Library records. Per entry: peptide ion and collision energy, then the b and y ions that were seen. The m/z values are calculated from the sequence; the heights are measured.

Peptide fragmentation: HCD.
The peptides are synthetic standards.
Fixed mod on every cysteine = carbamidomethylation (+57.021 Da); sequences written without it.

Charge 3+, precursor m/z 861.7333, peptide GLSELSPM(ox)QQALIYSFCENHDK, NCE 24
171.113 12 b2
258.145 11 b3
387.187 17 b4
399.199 5 y3
500.271 17 b5
513.242 3 y4
587.304 15 b6
600.243 3 y9(2+)
656.785 3 y10(2+)
802.315 3 y6
831.392 2 b8
949.383 6 y7
950.422 8 y15(2+)
998.948 100 y16(2+)
1036.415 12 y8
1042.464 89 y17(2+)
1099.006 18 y18(2+)
1163.528 5 y19(2+)
1199.479 21 y9
1207.044 8 y20(2+)
1271.630 2 b12
1312.563 6 y10
1425.647 5 y11
1496.684 2 y12

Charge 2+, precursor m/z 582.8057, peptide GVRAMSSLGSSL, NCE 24
132.102 46 y1
219.134 100 y2
306.166 18 y3
345.174 34 b7(2+)
363.187 17 y4
430.226 21 b9(2+)
473.742 19 b10(2+)
517.258 28 b11(2+)
602.308 36 b6
689.340 22 b7
802.424 58 b8
859.445 45 b9
946.477 58 b10
1033.510 33 b11

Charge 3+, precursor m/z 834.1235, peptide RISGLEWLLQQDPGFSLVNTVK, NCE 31
147.113 7 y1
246.181 4 y2
270.192 2 b2
347.229 4 y3
357.224 1 b3
414.246 2 b4
421.730 14 b7(2+)
461.272 18 y4
478.272 14 b8(2+)
527.330 9 b5
531.303 40 y10(2+)
534.814 5 b9(2+)
560.340 11 y5
588.817 3 y11(2+)
656.373 47 b6
662.872 3 b11(2+)
673.424 9 y6
716.875 1 y13(2+)
720.386 1 b12(2+)
760.456 24 y7
842.452 58 b7
907.525 9 y8
914.473 1 b16(2+)
955.536 76 b8
964.546 15 y9
1061.599 100 y10
1068.620 49 b9
1176.626 23 y11
1177.629 10 b21(2+)
1196.679 18 b10
1304.684 10 y12
1324.737 5 b11
1432.743 3 y13
1439.764 25 b12
1545.827 2 y14

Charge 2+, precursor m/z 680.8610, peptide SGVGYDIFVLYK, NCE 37
145.061 38 b2
147.113 51 y1
244.129 32 b3
301.151 23 b4
310.176 100 y2
423.260 92 y3
464.214 5 b5
522.329 45 y4
559.300 1 y9(2+)
579.241 4 b6
669.397 47 y5
782.481 26 y6
839.393 1 b8
897.508 36 y7
1060.571 13 y8
1117.593 53 y9
1216.661 2 y10

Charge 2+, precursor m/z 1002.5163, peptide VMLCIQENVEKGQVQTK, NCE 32
147.113 15 y1
231.116 97 b2
248.160 56 y2
344.200 50 b3
376.219 46 y3
475.287 43 y4
504.231 73 b4
603.346 11 y5
617.315 25 b5
630.333 3 y11(2+)
660.367 79 y6
694.362 19 y12(2+)
745.374 17 b6
750.904 30 y13(2+)
765.376 9 b13(2+)
788.462 55 y7
814.910 4 b14(2+)
830.920 84 y14(2+)
874.416 22 b7
878.940 15 b15(2+)
887.462 100 y15(2+)
917.505 67 y8
929.464 5 b16(2+)
952.982 23 y16(2+)
988.459 12 b8
1016.573 29 y9
1087.527 18 b9
1130.616 59 y10
1216.570 4 b10
1259.659 70 y11
1387.718 68 y12
1500.802 35 y13
1529.745 11 b13
1628.813 10 b14
1660.832 15 y14

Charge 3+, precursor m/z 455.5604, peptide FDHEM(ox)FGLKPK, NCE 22
147.113 15 y1
186.634 1 y3(2+)
243.176 2 y4(2+)
244.166 31 y2
263.103 31 b2
265.106 1 b4(2+)
271.687 13 y5(2+)
338.623 27 b5(2+)
345.221 12 y6(2+)
372.261 16 y3
400.162 13 b3
412.158 11 b6(2+)
418.739 11 y7(2+)
440.668 19 b7(2+)
483.260 22 y8(2+)
485.345 37 y4
497.210 2 b8(2+)
529.204 9 b4
542.366 58 y5
551.789 100 y9(2+)
561.258 3 b9(2+)
609.303 70 y10(2+)
676.240 21 b5
689.434 16 y6
823.308 4 b6
880.329 6 b7
993.413 7 b8

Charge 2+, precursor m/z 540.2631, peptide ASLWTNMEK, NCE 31
147.113 8 y1
159.076 15 b2
276.155 7 y2
404.687 5 y6(2+)
407.196 9 y3
458.240 4 b4
461.229 5 y7(2+)
521.239 17 y4
622.286 79 y5
808.366 100 y6
921.450 21 y7
1008.482 7 y8

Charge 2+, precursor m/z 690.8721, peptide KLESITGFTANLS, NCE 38
106.050 17 y1
219.134 58 y2
242.186 26 b2
371.229 48 b3
458.261 26 b4
489.269 21 b9(2+)
571.345 62 b5
638.351 6 b12(2+)
672.393 45 b6
729.414 100 b7
876.483 77 b8
977.530 38 b9
1048.567 48 b10
1162.610 56 b11

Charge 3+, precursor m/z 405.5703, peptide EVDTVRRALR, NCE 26
175.119 16 y1
229.118 7 b2
258.174 9 y4(2+)
288.203 5 y2
359.240 9 y3
385.759 7 y6(2+)
428.735 5 b7(2+)
436.283 36 y7(2+)
493.796 100 y8(2+)
520.796 14 b9(2+)
543.331 23 y9(2+)

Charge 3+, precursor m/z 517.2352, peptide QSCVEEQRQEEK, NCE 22
216.098 5 b2
276.155 5 y2
409.212 11 y6(2+)
473.733 24 y7(2+)
538.254 100 y8(2+)
587.789 42 y9(2+)
667.804 29 y10(2+)
711.320 11 y11(2+)